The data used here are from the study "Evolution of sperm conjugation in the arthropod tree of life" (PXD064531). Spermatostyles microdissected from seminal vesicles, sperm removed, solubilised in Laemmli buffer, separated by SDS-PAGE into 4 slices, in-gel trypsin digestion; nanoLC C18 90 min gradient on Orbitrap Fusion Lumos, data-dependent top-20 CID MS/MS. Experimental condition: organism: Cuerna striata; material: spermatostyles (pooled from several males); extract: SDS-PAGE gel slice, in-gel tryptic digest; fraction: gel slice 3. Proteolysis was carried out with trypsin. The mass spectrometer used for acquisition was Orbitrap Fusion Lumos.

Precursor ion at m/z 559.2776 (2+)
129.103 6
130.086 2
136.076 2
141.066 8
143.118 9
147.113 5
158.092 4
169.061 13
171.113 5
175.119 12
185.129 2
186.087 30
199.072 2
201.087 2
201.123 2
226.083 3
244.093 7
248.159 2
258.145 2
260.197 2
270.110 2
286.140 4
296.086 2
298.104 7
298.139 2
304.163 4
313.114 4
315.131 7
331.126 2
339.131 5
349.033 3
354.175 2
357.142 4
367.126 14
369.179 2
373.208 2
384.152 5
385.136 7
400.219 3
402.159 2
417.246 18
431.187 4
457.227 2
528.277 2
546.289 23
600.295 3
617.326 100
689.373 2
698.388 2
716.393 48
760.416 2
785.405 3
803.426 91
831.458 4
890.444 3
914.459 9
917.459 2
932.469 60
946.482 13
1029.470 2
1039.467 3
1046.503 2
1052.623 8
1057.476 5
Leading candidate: ANESVAELER
Match confidence: 0.99
PTMs: none | Monoisotopic mass: 1116.5411 Da | Mass error: -0.4 ppm | Share of listed intensity explained: 79% | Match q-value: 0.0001 | From protein: Uncharacterized protein (g.37650, A0A1B6GP07) | Position in protein: 274-283 | Neutral mass: 1116.541 Da | Residues whose order the peaks leave open: none
Ion assignments: 143.118 -> VA-CO internal; 158.092 -> a2; 169.061 -> b2-NH3; 171.113 -> VA internal; 175.119 -> y1; 186.087 -> b2; 201.087 -> AE internal; 226.083 -> NE-H2O internal; 244.093 -> NE internal; 258.145 -> SVA internal; 298.104 -> b3-NH3; 304.163 -> y2; 313.114 -> NES-H2O internal; 315.131 -> b3; 331.126 -> NES internal; 384.152 -> b4-H2O; 385.136 -> b4-NH3; 400.219 -> y3-NH3; 402.159 -> b4; 417.246 -> y3; 528.277 -> y4-H2O; 546.289 -> y4; 600.295 -> y5-NH3; 617.326 -> y5; 698.388 -> y6-H2O; 716.393 -> y6; 803.426 -> y7; 914.459 -> y8-H2O; 932.469 -> y8; 1046.503 -> y9